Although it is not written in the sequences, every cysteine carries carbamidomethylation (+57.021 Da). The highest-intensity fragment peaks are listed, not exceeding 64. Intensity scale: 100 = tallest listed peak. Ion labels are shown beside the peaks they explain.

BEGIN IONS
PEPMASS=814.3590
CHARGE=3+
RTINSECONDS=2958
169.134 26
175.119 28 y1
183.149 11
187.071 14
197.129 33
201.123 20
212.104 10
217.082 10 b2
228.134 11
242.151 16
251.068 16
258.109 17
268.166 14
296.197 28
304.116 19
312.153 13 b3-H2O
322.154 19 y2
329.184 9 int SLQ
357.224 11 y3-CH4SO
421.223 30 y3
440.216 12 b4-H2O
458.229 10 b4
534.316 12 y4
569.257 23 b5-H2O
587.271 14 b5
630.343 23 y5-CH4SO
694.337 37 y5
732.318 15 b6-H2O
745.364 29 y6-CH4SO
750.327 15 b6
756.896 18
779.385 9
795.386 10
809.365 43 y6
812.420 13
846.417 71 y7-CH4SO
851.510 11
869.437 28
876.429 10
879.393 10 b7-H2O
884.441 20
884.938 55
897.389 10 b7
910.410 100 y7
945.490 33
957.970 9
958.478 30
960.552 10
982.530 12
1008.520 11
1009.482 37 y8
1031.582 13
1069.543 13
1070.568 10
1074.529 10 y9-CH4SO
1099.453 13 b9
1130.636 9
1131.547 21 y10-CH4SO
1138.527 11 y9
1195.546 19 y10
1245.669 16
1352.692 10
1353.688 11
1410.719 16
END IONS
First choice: ESLQEYFSDFGEVTDCIVM(ox)R [secure]
Monoisotopic mass: 2440.0563 Da
Precursor error: -0.5 ppm
Intensity explained: 52%
Bonds covered: 16 of 19
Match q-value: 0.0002
Observed mass: 2440.055 Da
Residues the ladder does not order: E1-S2, L3-Q4, S8-D9

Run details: Source species: Pocillopora acuta. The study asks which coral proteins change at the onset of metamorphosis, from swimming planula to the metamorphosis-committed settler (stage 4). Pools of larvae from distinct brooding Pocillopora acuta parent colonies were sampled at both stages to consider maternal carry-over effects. Recorded for this sample: material: whole larvae (pool of 10); time: planula larva. Digested with trypsin. Acquired on Q Exactive HF with HCD.